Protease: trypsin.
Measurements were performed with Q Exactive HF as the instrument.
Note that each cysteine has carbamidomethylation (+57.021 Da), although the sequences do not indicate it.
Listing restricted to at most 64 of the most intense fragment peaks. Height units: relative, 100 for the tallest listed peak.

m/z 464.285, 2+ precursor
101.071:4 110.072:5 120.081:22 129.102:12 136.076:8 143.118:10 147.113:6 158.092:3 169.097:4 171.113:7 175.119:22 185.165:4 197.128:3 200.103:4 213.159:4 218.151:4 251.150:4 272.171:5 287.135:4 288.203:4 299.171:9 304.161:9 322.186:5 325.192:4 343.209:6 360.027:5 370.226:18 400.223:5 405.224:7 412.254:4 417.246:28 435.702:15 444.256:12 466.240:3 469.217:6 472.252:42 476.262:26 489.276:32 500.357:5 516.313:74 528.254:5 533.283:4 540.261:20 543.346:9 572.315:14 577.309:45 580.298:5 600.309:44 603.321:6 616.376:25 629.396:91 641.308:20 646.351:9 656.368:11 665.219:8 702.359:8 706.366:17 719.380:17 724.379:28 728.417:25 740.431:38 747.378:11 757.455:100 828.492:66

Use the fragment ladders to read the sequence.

Precursor (2+) at m/z 464.285: neutral mass 926.555 Da.

y series, C-terminal residue first, counted from water plus a proton (19.018):
y1 175.119: +156.101 = R
y2 304.161: +129.042 = E
y3 417.246: +113.085 = L/I
y4 516.313: +99.067 = V
y5 629.396: +113.083 = L/I
y6 757.455: +128.059 = Q
y7 828.492: +71.037 = A
Final y -> MH+: 99.07 = V

Here is the b series, read from the N-terminus and starting from a proton (1.007):
b2 171.113: +170.106 = a gap (could be A + V, or G + L/I, in either order)
b3 299.171: +128.058 = Q
b4 412.254: +113.083 = L/I

Record: peptide VAQLVIER, matched; mass 926.555 Da, calculated. Caveat: nothing in these steps tells L from I.

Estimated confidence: 99%
What each peak is: 101.071: imm Q; 143.118: a2+; 158.092: y1-NH3+; 171.113: b2+; 175.119: y1+; 185.165: int. LV-CO; 200.103: int. AQ; 213.159: int. LV; 287.135: y2-NH3+; 299.171: b3+; 304.161: y2+; 370.226: y6-H2O++; 400.223: y3-NH3+; 412.254: b4+; 417.246: y3+; 516.313: y4+; 629.396: y5+; 740.431: y6-NH3+; 757.455: y6+; 828.492: y7+